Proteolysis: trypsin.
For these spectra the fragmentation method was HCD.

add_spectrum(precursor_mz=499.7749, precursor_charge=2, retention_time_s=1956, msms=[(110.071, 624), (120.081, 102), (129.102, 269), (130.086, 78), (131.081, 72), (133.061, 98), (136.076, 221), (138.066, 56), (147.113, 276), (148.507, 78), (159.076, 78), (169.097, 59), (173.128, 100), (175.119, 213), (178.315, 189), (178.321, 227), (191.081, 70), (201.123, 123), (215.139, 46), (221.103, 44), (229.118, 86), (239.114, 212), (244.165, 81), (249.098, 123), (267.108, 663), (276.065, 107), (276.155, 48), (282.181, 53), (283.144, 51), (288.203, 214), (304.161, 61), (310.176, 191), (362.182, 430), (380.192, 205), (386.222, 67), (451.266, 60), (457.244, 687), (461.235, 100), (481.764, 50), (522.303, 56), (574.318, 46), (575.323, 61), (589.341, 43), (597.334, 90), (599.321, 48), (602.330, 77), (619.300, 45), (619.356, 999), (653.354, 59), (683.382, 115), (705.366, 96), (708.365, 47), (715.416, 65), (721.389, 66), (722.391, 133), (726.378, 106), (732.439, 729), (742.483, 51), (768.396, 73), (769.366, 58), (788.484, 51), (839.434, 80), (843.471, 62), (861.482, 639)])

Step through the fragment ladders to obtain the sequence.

The precursor m/z of 499.7749 at charge 2+ translates to a neutral mass of 997.535 Da.

From a start of water plus a proton (19.018), the y ions read from the C-terminal end:
y1 175.119: +156.101 = R
y3 451.266: +276.147 = a mass that would fit L/I + Y
y4 522.303: +71.037 = A
y5 619.356: +97.053 = P
y6 732.439: +113.083 = L/I
y7 861.482: +129.043 = E
Taking the last y ion from MH+ leaves 137.06 = H

b ladder as read from the N-terminus, with a proton (1.007) as the base:
b2 267.108: +266.101 = a mass that would fit E + H
b3 380.192: +113.084 = L/I

Putting the steps together: HELPA<276.147>R. This is not a full sequence. L = Leu or Ile.

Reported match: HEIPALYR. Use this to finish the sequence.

Gap 276.147 -> LY (276.147)
Whole peptide: calculated 997.535 Da, measured 997.535.

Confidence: 0.99
Matched peaks: 110.071 -> imm H; 136.076 -> imm Y; 169.097 -> int. PA; 175.119 -> y1; 239.114 -> a2; 249.098 -> b2-H2O; 267.108 -> b2; 282.181 -> int. IPA; 362.182 -> b3-H2O; 380.192 -> b3; 451.266 -> y3; 522.303 -> y4; 602.330 -> y5-NH3; 619.356 -> y5; 715.416 -> y6-NH3; 732.439 -> y6; 843.471 -> y7-H2O; 861.482 -> y7